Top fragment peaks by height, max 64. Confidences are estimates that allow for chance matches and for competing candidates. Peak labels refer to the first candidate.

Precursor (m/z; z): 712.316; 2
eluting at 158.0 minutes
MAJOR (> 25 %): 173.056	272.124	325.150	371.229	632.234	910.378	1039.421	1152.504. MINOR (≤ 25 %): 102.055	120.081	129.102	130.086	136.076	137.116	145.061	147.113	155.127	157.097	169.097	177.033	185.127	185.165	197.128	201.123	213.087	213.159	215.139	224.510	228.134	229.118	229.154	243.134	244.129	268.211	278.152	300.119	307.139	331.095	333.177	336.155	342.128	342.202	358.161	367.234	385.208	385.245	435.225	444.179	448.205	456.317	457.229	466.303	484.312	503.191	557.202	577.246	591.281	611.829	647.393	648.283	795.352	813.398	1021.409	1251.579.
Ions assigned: 147.113 = y1; 333.177 = y3; 448.205 = y4; 577.246 = y5; 648.283 = y6; 795.352 = y7; 910.378 = y8; 1039.421 = y9; 1152.504 = y10; 1251.579 = y11; 173.056 = b1; 272.124 = b2; 385.208 = b3; 129.102 = y1-H2O; 130.086 = y1-NH3; 1021.409 = y9-H2O; 145.061 = a1; 244.129 = a2; 185.165 = int(VL-CO); 213.159 = int(VL); 215.139 = int(LE-CO); 243.134 = int(LE); 342.202 = int(VLE); 358.161 = int(LED); 457.229 = int(VLED); 102.055 = immonium E; 120.081 = immonium F
Putative peptide: [Carbamyl]-EVLEDFAEDGEK
Posterior probability: 0.99
Theoretical neutral mass: 1422.6151 Da
Share of listed intensity explained: 59%
Bond coverage: 10 of 11
Source protein: Dynamin-like GTPase OPA1, mitochondrial (OPA1, O60313)
Position in protein: 912-923
Species: Homo sapiens

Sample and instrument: The sample comes from Homo sapiens. Enzyme used for proteolysis: trypsin. The fragmentation method was HCD.